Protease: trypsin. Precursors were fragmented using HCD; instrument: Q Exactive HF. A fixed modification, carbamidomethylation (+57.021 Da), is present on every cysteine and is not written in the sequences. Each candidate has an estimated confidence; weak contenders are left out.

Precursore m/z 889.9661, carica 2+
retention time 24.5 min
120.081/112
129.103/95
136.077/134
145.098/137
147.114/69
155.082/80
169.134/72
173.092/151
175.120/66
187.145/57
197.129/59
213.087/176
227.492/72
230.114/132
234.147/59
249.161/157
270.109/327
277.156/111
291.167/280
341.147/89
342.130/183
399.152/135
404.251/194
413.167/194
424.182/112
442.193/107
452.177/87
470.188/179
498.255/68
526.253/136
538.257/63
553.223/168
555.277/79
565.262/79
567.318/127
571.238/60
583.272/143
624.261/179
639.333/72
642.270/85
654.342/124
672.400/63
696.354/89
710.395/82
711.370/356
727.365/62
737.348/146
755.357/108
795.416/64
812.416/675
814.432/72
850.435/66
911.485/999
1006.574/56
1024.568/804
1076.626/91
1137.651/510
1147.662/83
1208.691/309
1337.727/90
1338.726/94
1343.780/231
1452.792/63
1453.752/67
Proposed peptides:
  TAGPDEALIVTGSYLGSK (confidence 0.99)
Mods: none
Chemical formula: C78H127N19O28
Matched intensity: 80%
Cleavages seen: 15 of 17
Observed mass: 1777.918 Da
Order not shown by the fragments: T1-A2, P4-D5
Peak annotations: y1-H2O = 129.103, immonium Y = 136.077, a2 = 145.098, y1 = 147.114, b2-H2O = 155.082, b2 = 173.092, internal-PD = 213.087, b3 = 230.114, y2 = 234.147, internal-YL-CO = 249.161, internal-GPD = 270.109, internal-YL = 277.156, y3 = 291.167, internal-AGPD = 341.147, internal-PDE = 342.130, internal-GPDE = 399.152, y4 = 404.251, internal-PDEA = 413.167, b5-H2O = 424.182, b5 = 442.193, internal-PDEAL = 526.253, b6-H2O = 553.223, y5 = 567.318, b6 = 571.238, b7-H2O = 624.261, internal-PDEALI = 639.333, b7 = 642.270, y6 = 654.342, y7 = 711.370, a8 = 727.365, b8-H2O = 737.348, b8 = 755.357, y16-NH3++ = 795.416, y8 = 812.416, b9-H2O = 850.435, y9 = 911.485, y10 = 1024.568, y11 = 1137.651, y12 = 1208.691, y13 = 1337.727, y13 isotope = 1338.726